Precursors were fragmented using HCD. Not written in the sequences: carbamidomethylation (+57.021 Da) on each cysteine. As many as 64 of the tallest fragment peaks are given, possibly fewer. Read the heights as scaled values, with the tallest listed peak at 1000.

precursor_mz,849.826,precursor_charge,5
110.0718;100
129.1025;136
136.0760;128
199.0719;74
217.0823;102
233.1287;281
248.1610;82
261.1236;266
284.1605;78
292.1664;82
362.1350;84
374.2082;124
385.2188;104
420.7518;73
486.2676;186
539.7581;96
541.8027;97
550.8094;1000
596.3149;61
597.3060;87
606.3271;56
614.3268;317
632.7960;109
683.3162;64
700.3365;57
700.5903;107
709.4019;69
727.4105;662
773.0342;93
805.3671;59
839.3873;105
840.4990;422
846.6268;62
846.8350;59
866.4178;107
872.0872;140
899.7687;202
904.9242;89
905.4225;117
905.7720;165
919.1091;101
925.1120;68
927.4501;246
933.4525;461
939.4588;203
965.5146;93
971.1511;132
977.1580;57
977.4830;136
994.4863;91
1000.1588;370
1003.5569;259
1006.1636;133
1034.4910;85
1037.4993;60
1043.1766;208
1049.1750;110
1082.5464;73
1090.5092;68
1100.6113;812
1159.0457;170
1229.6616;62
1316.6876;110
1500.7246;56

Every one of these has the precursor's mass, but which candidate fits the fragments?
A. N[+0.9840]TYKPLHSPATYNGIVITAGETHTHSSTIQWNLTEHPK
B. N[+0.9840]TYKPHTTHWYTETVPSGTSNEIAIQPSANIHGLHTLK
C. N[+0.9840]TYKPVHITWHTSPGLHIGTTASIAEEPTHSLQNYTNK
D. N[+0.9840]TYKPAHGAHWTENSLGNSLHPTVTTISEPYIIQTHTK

N[+0.9840]TYKPAHGAHWTENSLGNSLHPTVTTISEPYIIQTHTK, candidate D. Matches among the b and y ions: 1 for A, 1 for B, 1 for C and 26 for D.

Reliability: 99%
Peaks accounted for:
- imm(H), 110.0718
- y1-H2O, 129.1025
- imm(Y), 136.0760
- b2-H2O, 199.0719
- b2, 217.0823
- int. PY-CO, 233.1287
- y2, 248.1610
- int. PY, 261.1236
- int. YK, 292.1664
- b3-H2O, 362.1350
- int. PYI, 374.2082
- y3, 385.2188
- y7++, 420.7518
- y4, 486.2676
- b10++, 539.7581
- y9-H2O++, 541.8027
- y9++, 550.8094
- y5-H2O, 596.3149
- y5-NH3, 597.3060
- y10-H2O++, 606.3271
- y5, 614.3268
- b11++, 632.7960
- b12++, 683.3162
- y6-H2O, 709.4019
- y6, 727.4105
- b21+++, 773.0342
- y7, 840.4990
- b24+++, 872.0872
- b16++, 904.9242
- b16++ M+1, 905.4225
- b25+++, 905.7720
- b26+++, 939.4588
- b27+++, 977.1580
- y8, 1003.5569
- b28+++, 1006.1636
- b29+++, 1049.1750
- b20++, 1090.5092
- y9, 1100.6113
- b21++, 1159.0457
- y10, 1229.6616
- y11, 1316.6876